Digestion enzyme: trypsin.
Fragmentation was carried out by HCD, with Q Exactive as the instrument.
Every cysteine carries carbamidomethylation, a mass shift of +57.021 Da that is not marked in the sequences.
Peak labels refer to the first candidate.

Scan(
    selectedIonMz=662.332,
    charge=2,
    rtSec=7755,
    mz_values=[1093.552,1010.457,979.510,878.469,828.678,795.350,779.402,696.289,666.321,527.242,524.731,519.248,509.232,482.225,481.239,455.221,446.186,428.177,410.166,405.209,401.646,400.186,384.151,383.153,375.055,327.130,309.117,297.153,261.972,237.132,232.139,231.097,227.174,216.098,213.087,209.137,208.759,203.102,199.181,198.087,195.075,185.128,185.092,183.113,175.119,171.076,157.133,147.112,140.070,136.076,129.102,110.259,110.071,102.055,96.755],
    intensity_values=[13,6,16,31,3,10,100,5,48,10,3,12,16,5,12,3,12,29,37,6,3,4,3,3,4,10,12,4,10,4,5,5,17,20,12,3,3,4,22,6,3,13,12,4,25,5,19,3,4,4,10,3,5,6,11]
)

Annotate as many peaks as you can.
175.119: y1 +R, 405.209: y3 +TE, 519.248: y4 +N, 666.321: y5 +F, 779.402: y6 +I, 878.469: y7 +V, 979.510: y8 +T, 1093.552: y9 +N, 231.097: b2 +ET, 446.186: b4 +NT, 213.087: b2-H2O, 327.130: b3-H2O, 428.177: b4-H2O, 527.242: b5-H2O, 102.055: a1, 203.102: a2, 198.087: int. TN-H2O, 216.098: int. TN

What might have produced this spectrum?
ETNTVIFNTER
Estimated confidence: 99%

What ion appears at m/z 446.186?
What appears at m/z 446.186 is b4, namely the first 4 residues (ETNT), charge 1+.